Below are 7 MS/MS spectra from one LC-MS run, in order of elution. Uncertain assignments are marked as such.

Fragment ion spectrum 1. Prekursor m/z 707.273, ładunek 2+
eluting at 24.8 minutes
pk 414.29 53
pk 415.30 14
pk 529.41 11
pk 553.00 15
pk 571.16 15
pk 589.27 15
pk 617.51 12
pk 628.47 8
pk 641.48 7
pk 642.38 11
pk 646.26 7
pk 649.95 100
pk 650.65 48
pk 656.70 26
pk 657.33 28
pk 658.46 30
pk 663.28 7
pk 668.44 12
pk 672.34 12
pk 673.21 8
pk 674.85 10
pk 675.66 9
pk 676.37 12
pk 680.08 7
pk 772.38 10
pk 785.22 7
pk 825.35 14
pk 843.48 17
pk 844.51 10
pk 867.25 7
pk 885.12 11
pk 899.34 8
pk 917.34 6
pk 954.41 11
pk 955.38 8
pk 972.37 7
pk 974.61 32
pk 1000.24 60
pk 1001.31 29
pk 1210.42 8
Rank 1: TPY[Phospho]EAY[Phospho]DPIGK
P(correct): 98%
Explained intensity: 45%
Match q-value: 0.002
From protein: Kin of IRRE-like protein 1 (KIRREL1, Q96J84)
Location: 719-729
Annotation:
1000.24	b7
414.29	y4
1001.31	b7 iso1
656.70	y10++
843.48	y7
571.16	b4
553.00	b4-H2O
415.30	y4 iso1
825.35	y7-H2O
885.12	b6
954.41	y8-H2O
529.41	y5
642.38	b5
772.38	y6
844.51	y7 iso1
1210.42	b9
867.25	b6-H2O

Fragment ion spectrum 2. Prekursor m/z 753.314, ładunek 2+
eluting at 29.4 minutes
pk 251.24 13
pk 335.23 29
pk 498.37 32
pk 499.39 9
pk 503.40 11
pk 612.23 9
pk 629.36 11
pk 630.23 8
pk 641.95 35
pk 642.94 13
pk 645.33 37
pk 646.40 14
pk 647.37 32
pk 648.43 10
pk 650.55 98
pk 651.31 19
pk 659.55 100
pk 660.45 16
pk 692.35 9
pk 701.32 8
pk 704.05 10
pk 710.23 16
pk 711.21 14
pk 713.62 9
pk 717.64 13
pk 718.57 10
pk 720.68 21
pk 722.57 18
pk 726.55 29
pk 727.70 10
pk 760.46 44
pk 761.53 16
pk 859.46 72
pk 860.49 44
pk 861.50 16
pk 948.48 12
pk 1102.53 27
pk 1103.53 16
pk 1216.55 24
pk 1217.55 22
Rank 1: STTNY[Phospho]VDFYSTK
P(correct): 95%
Explained intensity: 67%
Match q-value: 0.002
From protein: Plakophilin-4 (PKP4, Q99569)
Location: 1164-1175
Annotation:
659.55	y10++
650.55	y10-H2O++
859.46	y7
860.49	y7 iso1
760.46	y6
645.33	y5
647.37	b5
498.37	y4
335.23	y3
1102.53	y8
1216.55	y9
1217.55	y9 iso1
1103.53	y8 iso1
761.53	y6 iso1
646.40	y5 iso1
629.36	b5-H2O
648.43	b5 iso1
499.39	y4 iso1

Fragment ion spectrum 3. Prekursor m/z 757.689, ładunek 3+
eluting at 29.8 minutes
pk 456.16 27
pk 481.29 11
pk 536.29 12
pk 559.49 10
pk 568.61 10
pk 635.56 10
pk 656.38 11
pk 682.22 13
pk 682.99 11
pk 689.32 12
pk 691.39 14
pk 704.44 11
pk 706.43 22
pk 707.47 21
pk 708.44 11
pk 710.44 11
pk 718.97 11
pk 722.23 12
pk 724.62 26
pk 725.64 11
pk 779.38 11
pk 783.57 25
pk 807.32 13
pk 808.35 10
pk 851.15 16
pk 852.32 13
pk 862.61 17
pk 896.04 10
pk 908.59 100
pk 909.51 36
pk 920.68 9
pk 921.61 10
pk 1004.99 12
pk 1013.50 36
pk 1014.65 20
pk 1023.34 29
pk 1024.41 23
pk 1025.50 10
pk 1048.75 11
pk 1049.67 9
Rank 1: QRPVPQPSSASLDEY[Phospho]TLM[Oxidation]R
P(correct): 98%
Explained intensity: 44%
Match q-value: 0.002
From protein: Insulin receptor substrate 2 (IRS2, Q9Y4H2)
Location: 584-602
Annotation:
908.59	y6
909.51	y6 iso1
1023.34	y7
783.57	y13++
1024.41	y7 iso1
706.43	b6
691.39	y11++
536.29	y4
779.38	y5
481.29	b4
896.04	y15++
568.61	b11++

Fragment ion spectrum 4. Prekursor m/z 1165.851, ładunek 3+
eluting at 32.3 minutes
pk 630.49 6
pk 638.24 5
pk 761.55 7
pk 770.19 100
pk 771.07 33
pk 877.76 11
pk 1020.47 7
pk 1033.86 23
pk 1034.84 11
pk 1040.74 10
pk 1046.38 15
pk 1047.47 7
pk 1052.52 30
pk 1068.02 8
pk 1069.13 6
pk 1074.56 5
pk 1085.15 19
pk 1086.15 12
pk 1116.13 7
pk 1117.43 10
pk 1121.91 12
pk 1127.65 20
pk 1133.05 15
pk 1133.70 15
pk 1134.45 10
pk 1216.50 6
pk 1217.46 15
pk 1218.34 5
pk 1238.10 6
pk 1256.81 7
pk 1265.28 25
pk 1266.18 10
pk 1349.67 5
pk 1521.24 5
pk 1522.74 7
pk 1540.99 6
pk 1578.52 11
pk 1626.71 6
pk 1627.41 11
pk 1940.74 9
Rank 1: DQPDGSSLS[Phospho]PAQS[Phospho]PSQSQPPAASSLREPGLESK
P(correct): 40%
Lower-ranked matches: DQPDGSS[Phospho]LSPAQS[Phospho]PSQSQPPAASSLREPGLESK, probability 20%; DQPDGS[Phospho]SLSPAQS[Phospho]PSQSQPPAASSLREPGLESK, probability 20%
Annotation for the first candidate:
770.19	y15++
1052.52	y30+++ or y31-H3PO4+++
1265.28	y24++
1033.86	y20++
1127.65	y32+++
1085.15	y31+++
1046.38	b10-H2O
877.76	y17++
1578.52	y30++
1117.43	b11-H2O or y21++
1940.74	b18-NH3
1047.47	b10-H2O iso1
630.49	y6

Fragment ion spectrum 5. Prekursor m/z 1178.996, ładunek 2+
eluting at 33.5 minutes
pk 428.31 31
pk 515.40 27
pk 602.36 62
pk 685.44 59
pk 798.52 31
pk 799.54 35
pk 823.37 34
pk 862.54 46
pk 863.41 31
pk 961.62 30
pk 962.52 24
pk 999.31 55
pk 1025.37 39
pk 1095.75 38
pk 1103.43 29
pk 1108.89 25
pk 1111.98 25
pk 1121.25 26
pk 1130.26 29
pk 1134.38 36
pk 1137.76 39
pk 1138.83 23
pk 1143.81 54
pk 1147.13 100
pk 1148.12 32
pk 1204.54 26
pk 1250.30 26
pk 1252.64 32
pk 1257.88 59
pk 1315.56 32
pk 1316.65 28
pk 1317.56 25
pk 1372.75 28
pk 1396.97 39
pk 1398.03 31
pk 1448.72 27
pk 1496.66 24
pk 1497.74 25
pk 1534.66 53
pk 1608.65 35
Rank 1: APYTC[+58.0055]GGDSDQY[+79.9663]VLM[+15.9949]SSPVGR
P(correct): 90%
From protein: Insulin receptor substrate 2 (IRS2, Q9Y4H2)
Location: 812-832
Annotation:
602.36	y6
1143.81	y20++
1534.66	y13
862.54	y8
1025.37	b10
1608.65	b14
823.37	b8
428.31	y4
863.41	y8 iso1
961.62	y9
515.40	y5
1204.54	y10

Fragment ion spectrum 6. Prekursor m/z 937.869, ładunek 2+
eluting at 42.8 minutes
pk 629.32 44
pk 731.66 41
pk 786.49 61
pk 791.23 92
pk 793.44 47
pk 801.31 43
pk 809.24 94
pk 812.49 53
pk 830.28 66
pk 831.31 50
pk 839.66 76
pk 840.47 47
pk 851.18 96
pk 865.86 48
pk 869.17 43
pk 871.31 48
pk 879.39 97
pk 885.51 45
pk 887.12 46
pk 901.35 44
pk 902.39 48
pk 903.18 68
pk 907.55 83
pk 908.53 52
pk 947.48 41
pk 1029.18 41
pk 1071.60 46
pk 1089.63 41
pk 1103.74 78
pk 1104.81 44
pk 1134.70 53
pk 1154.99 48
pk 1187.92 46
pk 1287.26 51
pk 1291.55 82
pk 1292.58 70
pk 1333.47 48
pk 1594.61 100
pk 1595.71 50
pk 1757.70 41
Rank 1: IIEEDDAY[Phospho]DFSTDYV
P(correct): 90%
Explained intensity: 19%
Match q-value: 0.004
From protein: Guanine nucleotide-binding protein-like 3 (GNL3, Q9BVP2)
Location: 535-549
Annotation:
1594.61	b13
1291.55	b10
1292.58	b10 iso1
786.49	b7
1595.71	b13 iso1
1757.70	b14
1089.63	y8

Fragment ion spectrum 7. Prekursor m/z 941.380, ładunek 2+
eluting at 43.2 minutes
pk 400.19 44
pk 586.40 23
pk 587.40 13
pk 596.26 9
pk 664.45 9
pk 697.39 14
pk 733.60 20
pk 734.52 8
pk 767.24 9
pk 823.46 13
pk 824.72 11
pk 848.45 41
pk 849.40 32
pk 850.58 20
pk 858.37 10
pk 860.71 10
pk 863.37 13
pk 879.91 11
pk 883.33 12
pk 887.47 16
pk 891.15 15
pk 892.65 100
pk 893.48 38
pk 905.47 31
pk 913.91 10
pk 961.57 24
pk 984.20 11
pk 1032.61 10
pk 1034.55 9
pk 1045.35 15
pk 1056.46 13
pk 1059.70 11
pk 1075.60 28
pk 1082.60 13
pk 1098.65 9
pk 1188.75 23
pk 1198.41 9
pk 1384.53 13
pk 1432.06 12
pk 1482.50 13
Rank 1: S[Phospho]PGEY[Phospho]INIDFGEPGAR
P(correct): 99%
Explained intensity: 51%
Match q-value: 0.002
From protein: Insulin receptor substrate 2 (IRS2, Q9Y4H2)
Location: 915-930
Annotation:
892.65	parent-H3PO4++
400.19	y4
848.45	y8
1075.60	y10
961.57	y9
586.40	y6
1188.75	y11
733.60	y7
823.46	b7-H3PO4
1482.50	b12
1384.53	b12-H3PO4
1034.55	b8
596.26	b5-H3PO4
1198.41	b10-H3PO4
734.52	y7 iso1

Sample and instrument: Sample source (organism): Homo sapiens. Recorded for this sample: strain: HEK293 SHP2 knockout; material: cells; genotype: SHP2 C459S/D425A substrate-trapping mutant; treatment: EGF; extract: SHP2 substrate-trap immunoprecipitation, PolyMAC phosphopeptide enrichment. The sample was digested using trypsin. Spectra were recorded on LTQ Orbitrap Velos using CID fragmentation. Fragment tolerance: 0.5 m/z.